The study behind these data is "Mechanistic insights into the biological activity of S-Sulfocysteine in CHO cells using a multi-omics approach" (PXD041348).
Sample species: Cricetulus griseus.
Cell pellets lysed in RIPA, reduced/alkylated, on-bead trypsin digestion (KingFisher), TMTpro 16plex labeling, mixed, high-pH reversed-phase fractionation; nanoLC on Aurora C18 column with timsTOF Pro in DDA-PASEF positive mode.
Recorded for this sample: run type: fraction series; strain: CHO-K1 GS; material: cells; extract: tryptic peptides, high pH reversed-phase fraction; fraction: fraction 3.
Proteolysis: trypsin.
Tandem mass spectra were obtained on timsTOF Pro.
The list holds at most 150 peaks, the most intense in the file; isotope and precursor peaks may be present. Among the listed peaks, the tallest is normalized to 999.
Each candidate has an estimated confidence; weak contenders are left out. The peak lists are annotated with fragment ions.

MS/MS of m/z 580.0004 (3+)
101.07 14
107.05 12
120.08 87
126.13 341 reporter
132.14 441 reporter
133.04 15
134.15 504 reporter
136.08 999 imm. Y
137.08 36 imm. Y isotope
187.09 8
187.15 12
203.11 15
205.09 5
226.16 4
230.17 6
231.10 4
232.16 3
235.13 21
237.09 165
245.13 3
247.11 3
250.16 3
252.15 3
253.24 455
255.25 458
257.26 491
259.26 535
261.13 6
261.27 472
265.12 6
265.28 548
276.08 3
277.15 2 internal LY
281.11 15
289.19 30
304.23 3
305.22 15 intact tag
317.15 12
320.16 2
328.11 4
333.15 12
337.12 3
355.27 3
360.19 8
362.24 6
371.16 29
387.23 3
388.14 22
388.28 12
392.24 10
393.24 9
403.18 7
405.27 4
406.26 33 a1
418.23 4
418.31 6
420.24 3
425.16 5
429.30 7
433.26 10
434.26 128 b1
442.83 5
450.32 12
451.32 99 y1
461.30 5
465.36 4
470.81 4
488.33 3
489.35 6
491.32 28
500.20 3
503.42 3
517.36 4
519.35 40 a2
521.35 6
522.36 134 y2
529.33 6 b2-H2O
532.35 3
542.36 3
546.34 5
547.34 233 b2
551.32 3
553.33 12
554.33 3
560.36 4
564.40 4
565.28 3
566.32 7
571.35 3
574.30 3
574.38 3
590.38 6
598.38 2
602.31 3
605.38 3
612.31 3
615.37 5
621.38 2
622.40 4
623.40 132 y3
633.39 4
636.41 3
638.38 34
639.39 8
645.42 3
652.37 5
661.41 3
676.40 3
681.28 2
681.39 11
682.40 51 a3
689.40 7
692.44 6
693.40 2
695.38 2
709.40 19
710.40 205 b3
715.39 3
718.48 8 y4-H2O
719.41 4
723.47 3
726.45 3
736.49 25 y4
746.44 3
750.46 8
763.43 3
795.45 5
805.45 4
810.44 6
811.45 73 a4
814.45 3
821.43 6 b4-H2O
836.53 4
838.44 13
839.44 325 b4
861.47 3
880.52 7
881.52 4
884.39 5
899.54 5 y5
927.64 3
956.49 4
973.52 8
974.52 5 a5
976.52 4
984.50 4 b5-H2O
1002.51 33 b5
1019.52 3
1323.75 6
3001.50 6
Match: [+304.2071]-ELYEYLTAK[+304.2071], 99%
Mods: a TMTpro tag on the N-terminus and a TMTpro tag on K9 | Precursor error: -3.0 ppm | Matched intensity: 49% | Cleavages seen: 8 of 8 | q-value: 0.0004 | Protein match: Leucine-rich PPR motif-containing protein, mitochondrial (Lrpprc, G3GV47) | Organism: Cricetulus griseus